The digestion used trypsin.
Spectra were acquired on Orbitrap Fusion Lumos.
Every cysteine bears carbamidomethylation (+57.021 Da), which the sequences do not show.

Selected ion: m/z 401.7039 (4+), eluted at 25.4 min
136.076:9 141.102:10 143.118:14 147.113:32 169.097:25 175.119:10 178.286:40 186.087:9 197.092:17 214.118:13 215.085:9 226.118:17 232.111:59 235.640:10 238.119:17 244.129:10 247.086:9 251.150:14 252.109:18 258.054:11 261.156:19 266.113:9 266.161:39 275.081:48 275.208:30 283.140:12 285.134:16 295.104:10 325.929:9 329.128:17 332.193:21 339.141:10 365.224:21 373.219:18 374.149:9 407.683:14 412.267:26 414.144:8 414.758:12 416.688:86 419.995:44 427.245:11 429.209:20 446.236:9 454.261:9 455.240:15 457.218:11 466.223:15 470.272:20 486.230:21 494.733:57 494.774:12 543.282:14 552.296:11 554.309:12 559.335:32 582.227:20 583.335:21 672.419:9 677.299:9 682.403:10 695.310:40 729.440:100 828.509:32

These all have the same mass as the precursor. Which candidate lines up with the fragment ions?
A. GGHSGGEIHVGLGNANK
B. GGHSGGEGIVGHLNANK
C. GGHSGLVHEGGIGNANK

A: GGHSGGEIHVGLGNANK. Series b and y, matched ions: 11 for A, 7 for B and 8 for C.

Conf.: 99%
Peak identities: 147.11 [y1], 244.13 [y2-NH3], 252.11 [b3], 261.16 [y2], 332.19 [y3], 339.14 [b4], 407.68 [b9-H2O 2+], 416.69 [b9 2+], 429.21 [y4-NH3], 446.24 [y4], 457.22 [b10-H2O 2+], 466.22 [b10 2+], 486.23 [y5-NH3], 494.73 [b11 2+], 582.23 [b7], 677.30 [b8-H2O], 695.31 [b8]